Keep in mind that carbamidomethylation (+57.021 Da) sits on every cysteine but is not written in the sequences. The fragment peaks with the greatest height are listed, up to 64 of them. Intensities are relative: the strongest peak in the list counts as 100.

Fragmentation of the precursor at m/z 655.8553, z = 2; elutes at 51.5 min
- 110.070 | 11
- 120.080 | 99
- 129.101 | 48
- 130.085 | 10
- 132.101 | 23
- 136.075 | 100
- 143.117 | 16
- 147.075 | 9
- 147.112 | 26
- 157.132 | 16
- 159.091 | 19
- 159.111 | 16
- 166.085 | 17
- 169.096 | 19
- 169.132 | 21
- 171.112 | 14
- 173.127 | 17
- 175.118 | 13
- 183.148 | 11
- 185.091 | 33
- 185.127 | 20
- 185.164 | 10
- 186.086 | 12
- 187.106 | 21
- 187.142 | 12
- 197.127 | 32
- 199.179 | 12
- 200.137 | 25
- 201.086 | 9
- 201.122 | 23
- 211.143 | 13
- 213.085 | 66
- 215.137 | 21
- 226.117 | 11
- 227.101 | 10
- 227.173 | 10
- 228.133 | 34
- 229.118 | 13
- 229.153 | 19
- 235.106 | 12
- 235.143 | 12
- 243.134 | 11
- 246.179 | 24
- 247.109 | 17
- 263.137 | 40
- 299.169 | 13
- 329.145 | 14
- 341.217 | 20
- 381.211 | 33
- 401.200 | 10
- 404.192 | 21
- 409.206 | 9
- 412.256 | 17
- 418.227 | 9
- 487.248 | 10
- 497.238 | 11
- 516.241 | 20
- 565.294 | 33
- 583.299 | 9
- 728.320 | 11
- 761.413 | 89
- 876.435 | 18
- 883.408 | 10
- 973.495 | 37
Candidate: (pyro)-QILPDPVFGDVK (99%)
Modified residues: cyclisation to pyroglutamate on the N-terminus
Chemical formula: C62H95N13O18
Calculated mass: 1309.6918 Da
Cleavages seen: 7 of 11
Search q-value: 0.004
Observed mass: 1309.696 Da
Residues whose order the peaks leave open: Q1-L3, P6-V7, G9-D10
Assigned peaks: immonium F at 120.080; y7 at 761.413; y1-H2O at 129.101; y9 at 973.495; y5 at 565.294; y7++ at 381.211; a2 at 197.127; y1 at 147.112; y2 at 246.179; internal-PVFGD at 516.241; y2-NH3 at 229.153; y8 at 876.435; y4-NH3 at 401.200; y1-NH3 at 130.085; y9++ at 487.248; internal-PDPV at 409.206; y4 at 418.227

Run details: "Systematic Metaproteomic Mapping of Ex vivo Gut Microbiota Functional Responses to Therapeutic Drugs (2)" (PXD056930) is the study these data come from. The sample: organism: human gut metagenome; material: feces (ex vivo cultured gut microbiota). Digested with trypsin. Fragment spectra were generated by HCD and measured on Orbitrap Exploris 480.